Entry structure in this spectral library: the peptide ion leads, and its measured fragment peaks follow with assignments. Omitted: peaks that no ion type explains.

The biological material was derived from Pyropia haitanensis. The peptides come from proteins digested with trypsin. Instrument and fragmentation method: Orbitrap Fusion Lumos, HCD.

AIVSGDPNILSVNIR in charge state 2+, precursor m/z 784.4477
(157.133, 312) "a2"
(175.119, 116) "y1"
(185.129, 224) "b2"
(284.198, 49) "b3"
(359.157, 118) "VSGD internal"
(402.246, 49) "y3"
(588.346, 156) "y5"
(701.429, 302) "y6"
(928.554, 83) "y8"
(1025.616, 999) "y9"
(1050.550, 246) "b11-NH3"
(1140.643, 98) "y10"
(1197.643, 213) "y11"
(1284.695, 408) "y12"
ID confidence: secure